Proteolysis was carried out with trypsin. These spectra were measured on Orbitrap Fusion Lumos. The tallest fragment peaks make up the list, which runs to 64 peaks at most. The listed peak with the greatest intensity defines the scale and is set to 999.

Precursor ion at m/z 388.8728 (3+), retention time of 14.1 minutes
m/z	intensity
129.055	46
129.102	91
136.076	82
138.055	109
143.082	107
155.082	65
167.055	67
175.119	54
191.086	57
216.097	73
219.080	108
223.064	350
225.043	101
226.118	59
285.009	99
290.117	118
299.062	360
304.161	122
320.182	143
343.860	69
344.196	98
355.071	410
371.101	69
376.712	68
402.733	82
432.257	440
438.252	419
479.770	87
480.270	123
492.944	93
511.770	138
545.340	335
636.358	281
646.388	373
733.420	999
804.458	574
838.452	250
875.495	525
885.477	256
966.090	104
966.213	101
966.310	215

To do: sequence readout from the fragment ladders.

The precursor sits at m/z 388.8728 with charge 3+, so the neutral mass is 1163.597 Da.

The y-ion series, read from the C-terminus, with a start of 19.018 (water plus a proton):
y1 175.119: +156.101 = R
y2 304.161: +129.042 = E
y3 432.257: +128.096 = K
y4 545.340: +113.083 = L/I
y5 646.388: +101.048 = T
y6 733.420: +87.032 = S
y7 804.458: +71.038 = A
y8 875.495: +71.037 = A
Beyond the last y ion, up to the whole peptide (MH+): 289.11 = an unread stretch

The b series is read from the N-terminus and starts from a proton (1.007):
b2 143.082: +142.075 = possibly A + A
b3 290.117: +147.035 = M(+15.99)

From these steps alone: (142.075 Da)M[Oxidation]AASTLKER. L = Leu or Ile.

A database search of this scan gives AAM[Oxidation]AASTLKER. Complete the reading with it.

The gap of 142.075 is AA, calculated 142.074.
The whole peptide comes to 1163.597 Da, against 1163.597 measured.

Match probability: 0.99
Fragment assignments:
733.420: y6
804.458: y7
875.495: y8
432.257: y3
438.252: y8^2
646.388: y5
545.340: y4
511.770: y9^2
304.161: y2
290.117: b3
219.080: internal-AM[Oxidation]
143.082: b2
479.770: y9-CH4SO^2
402.733: y7^2
226.118: b3-CH4SO
191.086: internal-AM[Oxidation]-CO
175.119: y1